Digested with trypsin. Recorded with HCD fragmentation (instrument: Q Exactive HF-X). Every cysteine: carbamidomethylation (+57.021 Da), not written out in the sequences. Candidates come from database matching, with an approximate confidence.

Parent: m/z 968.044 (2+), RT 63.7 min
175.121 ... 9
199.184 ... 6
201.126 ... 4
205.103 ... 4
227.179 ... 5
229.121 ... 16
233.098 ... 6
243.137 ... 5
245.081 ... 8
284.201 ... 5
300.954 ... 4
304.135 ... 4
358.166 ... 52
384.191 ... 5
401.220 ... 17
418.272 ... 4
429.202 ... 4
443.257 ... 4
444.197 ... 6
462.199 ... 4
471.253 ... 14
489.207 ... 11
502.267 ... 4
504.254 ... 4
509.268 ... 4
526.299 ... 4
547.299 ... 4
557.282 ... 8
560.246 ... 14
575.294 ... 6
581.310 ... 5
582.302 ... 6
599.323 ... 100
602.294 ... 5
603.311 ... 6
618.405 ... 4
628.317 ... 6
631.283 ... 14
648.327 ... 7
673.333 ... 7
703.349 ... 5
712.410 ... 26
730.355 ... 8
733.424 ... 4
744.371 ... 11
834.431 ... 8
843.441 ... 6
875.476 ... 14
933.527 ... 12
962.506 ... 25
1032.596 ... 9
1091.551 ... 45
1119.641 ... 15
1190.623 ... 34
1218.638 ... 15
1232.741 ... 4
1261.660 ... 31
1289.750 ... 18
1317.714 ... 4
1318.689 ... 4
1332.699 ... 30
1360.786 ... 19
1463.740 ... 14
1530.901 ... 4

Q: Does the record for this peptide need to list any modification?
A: None to report.

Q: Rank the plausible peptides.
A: TMATGIAGLSVTVDSLSAIK
Assignment confidence: confident, 99%

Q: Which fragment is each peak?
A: 205.103 a2, 233.098 b2, 304.135 b3, 418.272 y4, 444.197 b5-18, 462.199 b5, 547.299 a6, 557.282 b6-18, 575.294 b6, 628.317 b7-18, 703.349 b8, 733.424 y7, 933.527 y9, 1032.596 y10, 1119.641 y11, 1232.741 y12, 1289.750 y13, 1317.714 b14, 1360.786 y14, 1530.901 y16
Likely interfering peptide: ILGFDAVGEVVSVGEDVTK [z=2] - 227.179 b2, 284.201 b3, 648.327 y6, 834.431 y8, 1218.638 y12